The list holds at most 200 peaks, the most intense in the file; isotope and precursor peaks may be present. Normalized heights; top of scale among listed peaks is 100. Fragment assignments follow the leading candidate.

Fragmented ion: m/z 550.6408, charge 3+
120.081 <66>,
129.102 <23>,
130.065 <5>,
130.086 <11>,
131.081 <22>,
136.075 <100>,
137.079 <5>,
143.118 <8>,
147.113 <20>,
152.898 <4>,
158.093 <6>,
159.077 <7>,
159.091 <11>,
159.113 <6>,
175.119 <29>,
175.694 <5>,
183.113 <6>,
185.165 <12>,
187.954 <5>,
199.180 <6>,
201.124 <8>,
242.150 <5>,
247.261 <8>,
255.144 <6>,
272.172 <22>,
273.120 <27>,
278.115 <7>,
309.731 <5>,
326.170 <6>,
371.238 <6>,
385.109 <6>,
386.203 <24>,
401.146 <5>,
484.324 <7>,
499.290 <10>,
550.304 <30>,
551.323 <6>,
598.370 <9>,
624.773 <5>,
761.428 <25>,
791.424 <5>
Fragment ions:
  175.119 y1 +R
  272.172 y2 +P
  371.238 y3 +V
  484.324 y4 +L
  598.370 y5 +N
  761.428 y6 +Y
  273.120 b2 +(cam)-SQ
  386.203 b3 +L
  499.290 b4 +L
  158.093 y1-NH3
  255.144 y2-NH3
  242.150 int. QL
  278.115 int. YN
  136.075 Y immonium
  137.079 Y immonium isotope
What it could be:
#1 (cam)-SQLLQYVYNLVPR - more likely than not, 70%
Measured neutral mass: 1648.901 Da

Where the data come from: The sample material stems from Homo sapiens. Conditions of this sample: strain: UM-UC-3; material: cultured cells; genotype: HDAC5 overexpression (lentiviral); health: urothelial carcinoma; medium: DMEM GlutaMAX with 10% fetal calf serum. The protease here was trypsin. The measurements used Q Exactive as the mass spectrometer and HCD for fragmentation.